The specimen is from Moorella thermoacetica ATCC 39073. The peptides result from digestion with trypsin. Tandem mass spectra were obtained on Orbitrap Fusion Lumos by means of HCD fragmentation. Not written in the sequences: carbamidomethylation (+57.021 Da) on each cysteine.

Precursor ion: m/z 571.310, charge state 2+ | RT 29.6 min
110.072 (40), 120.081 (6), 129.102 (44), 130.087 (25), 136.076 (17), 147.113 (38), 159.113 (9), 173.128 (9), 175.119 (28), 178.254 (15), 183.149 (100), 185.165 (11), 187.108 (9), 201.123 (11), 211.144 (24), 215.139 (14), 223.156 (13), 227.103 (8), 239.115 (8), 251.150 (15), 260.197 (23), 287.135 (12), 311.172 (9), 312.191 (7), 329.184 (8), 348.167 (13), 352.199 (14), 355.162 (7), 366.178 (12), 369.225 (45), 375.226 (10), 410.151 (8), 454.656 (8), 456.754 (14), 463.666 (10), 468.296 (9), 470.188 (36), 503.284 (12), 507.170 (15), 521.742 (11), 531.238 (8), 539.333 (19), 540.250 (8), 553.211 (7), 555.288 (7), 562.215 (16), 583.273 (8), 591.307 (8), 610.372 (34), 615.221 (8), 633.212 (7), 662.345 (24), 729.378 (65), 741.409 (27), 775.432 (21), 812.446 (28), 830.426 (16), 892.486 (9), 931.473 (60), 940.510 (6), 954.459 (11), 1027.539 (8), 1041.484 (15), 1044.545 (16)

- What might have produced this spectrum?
  - PITTPEQDLK | 0.99

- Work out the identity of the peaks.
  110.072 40 n/a
120.081 6 n/a
129.102 44 y1-H2O
130.087 25 y1-NH3
136.076 17 n/a
147.113 38 y1
159.113 9 n/a
173.128 9 n/a
175.119 28 n/a
178.254 15 n/a
183.149 100 a2
185.165 11 n/a
187.108 9 n/a
201.123 11 n/a
211.144 24 b2
215.139 14 n/a
223.156 13 n/a
227.103 8 n/a
239.115 8 n/a
251.150 15 n/a
260.197 23 y2
287.135 12 n/a
311.172 9 n/a
312.191 7 b3
329.184 8 n/a
348.167 13 n/a
352.199 14 n/a
355.162 7 int PEQ
366.178 12 n/a
369.225 45 n/a
375.226 10 y3
410.151 8 n/a
454.656 8 n/a
456.754 14 n/a
463.666 10 n/a
468.296 9 n/a
470.188 36 int PEQD
503.284 12 y4
507.170 15 n/a
521.742 11 n/a
531.238 8 n/a
539.333 19 n/a
540.250 8 n/a
553.211 7 n/a
555.288 7 n/a
562.215 16 n/a
583.273 8 int PEQDL
591.307 8 n/a
610.372 34 n/a
615.221 8 n/a
633.212 7 n/a
662.345 24 n/a
729.378 65 y6
741.409 27 n/a
775.432 21 n/a
812.446 28 n/a
830.426 16 y7
892.486 9 n/a
931.473 60 y8
940.510 6 n/a
954.459 11 n/a
1027.539 8 y9-NH3
1041.484 15 n/a
1044.545 16 n/a

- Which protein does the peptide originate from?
  Hydroxylamine reductase (hcp, Q2RM63), residues 414 to 423; it is shared, with other genes numbering 1.

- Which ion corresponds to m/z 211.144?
  At m/z 211.144: b2, corresponding to the first 2 residues (PI), charge 1+.

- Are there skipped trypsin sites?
  No missed cleavages.

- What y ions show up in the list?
  y1, y2, y3, y4, y6, y7 and y8.